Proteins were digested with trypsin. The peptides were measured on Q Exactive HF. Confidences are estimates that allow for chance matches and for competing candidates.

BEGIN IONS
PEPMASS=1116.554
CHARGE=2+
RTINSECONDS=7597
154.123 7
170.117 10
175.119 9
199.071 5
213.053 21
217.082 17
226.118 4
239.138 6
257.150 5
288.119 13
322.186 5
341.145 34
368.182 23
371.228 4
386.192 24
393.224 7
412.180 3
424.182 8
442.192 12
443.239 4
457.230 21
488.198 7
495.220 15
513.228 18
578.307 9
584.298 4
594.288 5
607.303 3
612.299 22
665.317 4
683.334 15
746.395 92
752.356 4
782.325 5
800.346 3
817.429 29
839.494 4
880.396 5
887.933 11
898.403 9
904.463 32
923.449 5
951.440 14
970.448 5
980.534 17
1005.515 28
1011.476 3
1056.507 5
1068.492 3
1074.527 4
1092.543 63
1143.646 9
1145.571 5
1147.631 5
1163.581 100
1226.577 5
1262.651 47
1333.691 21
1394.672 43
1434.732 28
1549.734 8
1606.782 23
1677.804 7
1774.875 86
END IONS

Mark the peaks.
175.119	y1
322.186	y2
393.224	y3
578.307	y5
746.395	y7
817.429	y8
904.463	y9
1005.515	y10
1092.543	y11
1163.581	y12
1262.651	y13
1333.691	y14
1434.732	y15
1606.782	y17
1677.804	y18
1774.875	y19
887.933	y19++
923.449	y20++
683.334	b8
970.448	b11
1074.527	y11-H2O
1145.571	y12-H2O
665.317	b8-H2O
199.071	int(SE-H2O)
217.082	int(SE)
226.118	int(PAG)
288.119	int(SEA)
341.145	int(PAGD)
442.192	int(PAGDT)
513.228	int(PAGDTA)

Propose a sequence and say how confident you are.
AVSEAPAGDTAVASTSAPAGQAFR
Certainty: 0.99
Alternatives: none found